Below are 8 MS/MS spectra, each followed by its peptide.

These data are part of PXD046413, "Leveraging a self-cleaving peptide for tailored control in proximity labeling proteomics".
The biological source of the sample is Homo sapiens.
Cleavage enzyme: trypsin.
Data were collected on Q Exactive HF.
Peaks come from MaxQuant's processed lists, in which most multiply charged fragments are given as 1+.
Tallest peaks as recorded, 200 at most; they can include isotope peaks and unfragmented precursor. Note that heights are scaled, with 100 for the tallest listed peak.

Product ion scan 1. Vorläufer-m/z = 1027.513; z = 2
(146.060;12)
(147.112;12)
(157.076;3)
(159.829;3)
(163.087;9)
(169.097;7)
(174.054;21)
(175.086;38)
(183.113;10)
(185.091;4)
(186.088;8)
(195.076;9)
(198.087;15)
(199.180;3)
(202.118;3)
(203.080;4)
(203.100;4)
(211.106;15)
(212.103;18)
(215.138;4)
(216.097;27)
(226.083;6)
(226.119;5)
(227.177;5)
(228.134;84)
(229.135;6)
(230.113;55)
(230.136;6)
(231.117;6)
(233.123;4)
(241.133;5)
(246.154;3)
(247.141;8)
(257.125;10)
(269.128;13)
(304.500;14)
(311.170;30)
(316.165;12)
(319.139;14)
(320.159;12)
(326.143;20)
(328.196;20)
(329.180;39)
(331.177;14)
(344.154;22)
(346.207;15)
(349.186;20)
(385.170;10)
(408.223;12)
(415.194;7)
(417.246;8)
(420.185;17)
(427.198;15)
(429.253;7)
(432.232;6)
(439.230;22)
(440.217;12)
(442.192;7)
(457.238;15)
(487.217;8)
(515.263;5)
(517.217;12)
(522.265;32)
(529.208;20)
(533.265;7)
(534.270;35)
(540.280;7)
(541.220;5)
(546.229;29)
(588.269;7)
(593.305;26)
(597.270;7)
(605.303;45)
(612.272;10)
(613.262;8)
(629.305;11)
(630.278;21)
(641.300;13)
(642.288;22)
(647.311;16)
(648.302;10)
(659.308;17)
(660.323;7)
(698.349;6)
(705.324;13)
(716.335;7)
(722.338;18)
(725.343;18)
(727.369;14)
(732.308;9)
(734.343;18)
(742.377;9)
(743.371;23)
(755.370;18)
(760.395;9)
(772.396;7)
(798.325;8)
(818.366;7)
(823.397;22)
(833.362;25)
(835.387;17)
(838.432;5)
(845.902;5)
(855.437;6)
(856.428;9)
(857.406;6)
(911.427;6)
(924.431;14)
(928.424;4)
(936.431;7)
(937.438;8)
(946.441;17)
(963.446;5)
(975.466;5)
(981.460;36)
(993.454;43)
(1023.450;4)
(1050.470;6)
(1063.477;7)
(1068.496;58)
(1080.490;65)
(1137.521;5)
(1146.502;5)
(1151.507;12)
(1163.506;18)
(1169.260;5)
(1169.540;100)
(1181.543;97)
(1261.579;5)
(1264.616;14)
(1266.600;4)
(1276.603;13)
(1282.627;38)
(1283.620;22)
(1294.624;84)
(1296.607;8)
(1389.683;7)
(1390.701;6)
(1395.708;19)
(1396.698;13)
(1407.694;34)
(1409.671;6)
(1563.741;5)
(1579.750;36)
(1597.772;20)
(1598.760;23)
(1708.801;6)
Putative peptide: QQTVMAIATKIALQM[+15.9949]NC[+45.9877]K
How sure: 90%
Annotated peaks: y1 = 147.112, y6 = 798.325, y11 = 1282.627, y12 = 1395.708, y14 = 1597.772, b2 = 257.125, b4 = 457.238, b6 = 659.308, b7 = 772.396, y11-H2O = 1264.616, b4-H2O = 439.230, b4-NH3 = 440.217, b6-H2O = 641.300, b6-NH3 = 642.288, b7-NH3 = 755.370, y11 M+1 = 1283.620

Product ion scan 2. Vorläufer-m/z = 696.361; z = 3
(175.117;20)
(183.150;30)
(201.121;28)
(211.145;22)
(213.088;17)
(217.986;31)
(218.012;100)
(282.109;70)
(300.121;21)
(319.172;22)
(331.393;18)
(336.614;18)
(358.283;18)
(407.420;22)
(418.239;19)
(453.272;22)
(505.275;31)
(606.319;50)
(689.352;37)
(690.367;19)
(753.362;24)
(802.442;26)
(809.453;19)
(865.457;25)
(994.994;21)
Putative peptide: DPSLPLLELQDIM[Oxidation]TSVSGR
How sure: 99%
Annotated peaks: y1 = 175.117, y3 = 319.172, y4 = 418.239, y5 = 505.275, y6 = 606.319, y7 = 753.362, b2 = 213.088, b3 = 300.121, b8 = 865.457, y7-CH4SO = 689.352, y8-CH4SO = 802.442, b3-H2O = 282.109, p-H2O 3+ = 690.367, int LP-CO = 183.150, int SL = 201.121, int LP = 211.145, int PLLE = 453.272

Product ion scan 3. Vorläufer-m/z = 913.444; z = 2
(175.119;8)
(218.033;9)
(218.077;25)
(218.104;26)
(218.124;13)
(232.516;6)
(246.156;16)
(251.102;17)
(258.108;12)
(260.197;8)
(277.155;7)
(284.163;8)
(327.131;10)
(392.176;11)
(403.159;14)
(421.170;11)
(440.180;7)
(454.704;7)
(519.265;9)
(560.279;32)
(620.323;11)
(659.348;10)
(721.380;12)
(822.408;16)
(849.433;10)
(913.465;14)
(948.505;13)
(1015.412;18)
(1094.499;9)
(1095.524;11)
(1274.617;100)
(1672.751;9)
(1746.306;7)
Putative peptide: YSSTLPNDVQTTSGDLK
How sure: 90%
Annotated peaks: y2 = 260.197, y6 = 620.323, y7 = 721.380, y8 = 849.433, y9 = 948.505, y12 = 1274.617, b2 = 251.102, b4-H2O = 421.170, int PND = 327.131

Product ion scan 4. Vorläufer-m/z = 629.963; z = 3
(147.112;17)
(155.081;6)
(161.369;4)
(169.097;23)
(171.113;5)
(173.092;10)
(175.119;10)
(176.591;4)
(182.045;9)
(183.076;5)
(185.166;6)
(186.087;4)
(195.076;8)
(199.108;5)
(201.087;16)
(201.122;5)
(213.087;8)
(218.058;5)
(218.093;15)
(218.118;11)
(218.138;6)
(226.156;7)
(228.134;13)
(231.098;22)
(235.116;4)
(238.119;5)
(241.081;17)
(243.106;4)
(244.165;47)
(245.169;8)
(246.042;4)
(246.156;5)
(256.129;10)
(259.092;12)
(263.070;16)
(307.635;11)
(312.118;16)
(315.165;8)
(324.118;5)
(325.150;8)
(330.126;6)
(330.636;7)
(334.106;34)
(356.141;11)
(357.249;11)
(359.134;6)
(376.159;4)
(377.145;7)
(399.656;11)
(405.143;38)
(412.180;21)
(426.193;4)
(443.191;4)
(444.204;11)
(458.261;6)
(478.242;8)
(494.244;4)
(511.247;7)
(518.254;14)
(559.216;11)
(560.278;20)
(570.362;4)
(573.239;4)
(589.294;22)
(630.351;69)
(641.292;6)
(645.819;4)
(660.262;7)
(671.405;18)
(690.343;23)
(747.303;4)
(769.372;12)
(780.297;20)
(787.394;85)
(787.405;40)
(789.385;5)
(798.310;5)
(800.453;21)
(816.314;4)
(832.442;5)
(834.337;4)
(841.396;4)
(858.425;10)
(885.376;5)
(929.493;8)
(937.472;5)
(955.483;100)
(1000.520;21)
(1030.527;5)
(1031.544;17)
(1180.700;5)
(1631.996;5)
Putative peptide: DM[Oxidation]AAPGTSSVPAPTAGNAEK
How sure: 99%
Annotated peaks: y1 = 147.112, y5 = 518.254, y6 = 589.294, y7 = 690.343, y8 = 787.394, y9 = 858.425, y10 = 955.483, y10 2+ = 478.242, b2 = 263.070, b3 = 334.106, b4 = 405.143, b6 = 559.216, b7 = 660.262, b8 = 747.303, b9 = 834.337, y4-NH3 = 444.204, y8-H2O = 769.372, y9-NH3 = 841.396, y10-H2O = 937.472, b9-H2O = 816.314, a4 = 377.145, int PGT-H2O = 238.119, int AGN = 243.106, int PGT = 256.129

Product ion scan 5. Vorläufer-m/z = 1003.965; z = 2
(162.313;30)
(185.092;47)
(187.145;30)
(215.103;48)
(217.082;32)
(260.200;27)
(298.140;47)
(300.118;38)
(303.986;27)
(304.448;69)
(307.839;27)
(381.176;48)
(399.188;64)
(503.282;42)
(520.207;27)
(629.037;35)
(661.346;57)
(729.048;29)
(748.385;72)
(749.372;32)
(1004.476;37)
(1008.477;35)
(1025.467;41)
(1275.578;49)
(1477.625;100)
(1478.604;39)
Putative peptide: VDTTLSDSYNYSGTENLK
How sure: 90%
Annotated peaks: y2 = 260.200, y4 = 503.282, y6 = 661.346, y7 = 748.385, y11 = 1275.578, y13 = 1477.625, b2 = 215.103, y9-NH3 = 1008.477, b3-H2O = 298.140, b4-H2O = 399.188, int DT = 217.082

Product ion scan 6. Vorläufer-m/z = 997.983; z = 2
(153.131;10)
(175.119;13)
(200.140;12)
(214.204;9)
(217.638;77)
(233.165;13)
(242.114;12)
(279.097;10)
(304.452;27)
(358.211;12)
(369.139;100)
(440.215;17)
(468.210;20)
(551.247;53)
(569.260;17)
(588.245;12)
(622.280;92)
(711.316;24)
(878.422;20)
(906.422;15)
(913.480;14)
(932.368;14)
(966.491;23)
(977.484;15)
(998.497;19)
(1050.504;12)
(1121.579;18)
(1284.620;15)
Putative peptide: [Gln->pyro-Glu]-QEQVTAAVAHAVEQQM[Oxidation]QK
How sure: 90%
Annotated peaks: y7 = 906.422, y8 = 977.484, y11 = 1284.620, b3 = 369.139, b4 = 468.210, b5 = 569.260, b7 = 711.316, y3-CH4SO = 358.211, b5-H2O = 551.247, b6-H2O = 622.280, a4 = 440.215

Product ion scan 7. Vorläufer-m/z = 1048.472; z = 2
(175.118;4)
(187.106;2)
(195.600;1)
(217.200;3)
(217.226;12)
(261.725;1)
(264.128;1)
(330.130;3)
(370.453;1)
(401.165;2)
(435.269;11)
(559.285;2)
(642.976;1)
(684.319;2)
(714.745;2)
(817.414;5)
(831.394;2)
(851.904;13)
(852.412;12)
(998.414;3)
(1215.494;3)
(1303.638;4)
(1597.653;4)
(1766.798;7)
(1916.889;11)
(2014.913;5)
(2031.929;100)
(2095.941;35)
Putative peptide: DVDAQAEGEGSRPSM[Oxidation]DLFR
How sure: 90%
Annotated peaks: y1 = 175.118, y3 = 435.269, y12 2+ = 684.319, y16 = 1766.798, b3 = 330.130, b4 = 401.165, y7-CH4SO = 817.414, y12-CH4SO = 1303.638, y18-CH4SO = 1916.889, a2 = 187.106

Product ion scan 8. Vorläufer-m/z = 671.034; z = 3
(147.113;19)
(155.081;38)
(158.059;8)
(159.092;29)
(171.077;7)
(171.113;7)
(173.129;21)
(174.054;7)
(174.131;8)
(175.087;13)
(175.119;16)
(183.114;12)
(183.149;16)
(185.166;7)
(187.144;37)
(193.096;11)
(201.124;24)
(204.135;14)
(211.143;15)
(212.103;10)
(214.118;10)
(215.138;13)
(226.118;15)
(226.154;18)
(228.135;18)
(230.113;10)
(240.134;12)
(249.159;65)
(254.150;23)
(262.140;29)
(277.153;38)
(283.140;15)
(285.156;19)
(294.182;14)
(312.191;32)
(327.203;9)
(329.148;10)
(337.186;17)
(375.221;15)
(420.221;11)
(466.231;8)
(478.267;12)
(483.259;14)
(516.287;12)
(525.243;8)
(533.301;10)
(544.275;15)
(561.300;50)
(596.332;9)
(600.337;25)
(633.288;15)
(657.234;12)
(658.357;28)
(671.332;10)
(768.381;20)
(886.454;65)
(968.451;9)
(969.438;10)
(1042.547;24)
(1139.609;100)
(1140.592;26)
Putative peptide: YILGNPLTPGVTQGPQIDK
How sure: 99%
Annotated peaks: y1 = 147.113, y2 = 262.140, y3 = 375.221, y5 = 600.337, y8 = 886.454, y10 = 1042.547, y11 = 1139.609, b2 = 277.153, b5 = 561.300, b6 = 658.357, y7-NH3 = 768.381, b5-NH3 = 544.275, a2 = 249.159, int PG = 155.081, int LG = 171.113, int VT-CO = 173.129, int VT-H2O = 183.114, int PL-CO = 183.149, int LT-CO = 187.144, int VT = 201.124, int PL = 211.143, int NP = 212.103, int LT = 215.138, int PQ = 226.118, int TQ = 230.113, int PGV = 254.150, int QGP = 283.140, int LGN = 285.156, int PLT-H2O = 294.182, int PLT = 312.191